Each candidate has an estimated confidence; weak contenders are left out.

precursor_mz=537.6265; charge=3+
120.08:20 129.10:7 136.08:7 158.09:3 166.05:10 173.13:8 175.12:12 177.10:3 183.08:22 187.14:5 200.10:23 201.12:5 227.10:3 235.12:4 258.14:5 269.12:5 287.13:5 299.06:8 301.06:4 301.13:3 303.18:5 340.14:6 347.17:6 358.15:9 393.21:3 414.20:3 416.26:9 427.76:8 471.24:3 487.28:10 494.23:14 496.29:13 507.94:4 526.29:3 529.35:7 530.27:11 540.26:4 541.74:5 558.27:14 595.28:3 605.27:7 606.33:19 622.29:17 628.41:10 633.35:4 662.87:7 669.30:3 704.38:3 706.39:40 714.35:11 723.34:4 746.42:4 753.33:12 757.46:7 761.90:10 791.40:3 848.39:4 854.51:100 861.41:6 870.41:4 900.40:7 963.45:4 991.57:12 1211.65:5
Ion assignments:
Imm-Y 136.08
y(1)-NH3 158.09
int(SI-CO) 173.13
y(1) 175.12
b(2)-NH3 183.08
b(2) 200.10
int(SI) 201.12
int(PE) 227.10
int(HP) 235.12
int(SIG) 258.14
b(3)-H2O 269.12
b(3) 287.13
int(YH) 301.13
y(3) 303.18
int(GYH) 358.15
y(4) 416.26
y(8)^2+ 427.76
int(IGYH) 471.24
y(9)-H2O^2+ 487.28
y(9)^2+ 496.29
y(5) 529.35
y(11)^2+ 606.33
y(6) 628.41
y(12)^2+ 662.87
y(13)^2+ 706.39
y(7) 757.46
y(14)-NH3^2+ 761.90
y(8) 854.51
y(9) 991.57
y(11) 1211.65
Suggested sequence: AQSIGYHPEVILAGR [very strong]
Formula: C72H115N21O21 | Mass error: +0.0 ppm | Matched intensity: 63% | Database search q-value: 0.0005 | Observed mass: 1609.858 Da

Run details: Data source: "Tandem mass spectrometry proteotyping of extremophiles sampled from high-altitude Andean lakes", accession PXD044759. Sample details: organism: unclassified Chromatiaceae bacterium; strain: isolate SS13; material: cells. Peptides were generated by digestion with trypsin. Instrument for these spectra: Q Exactive HF.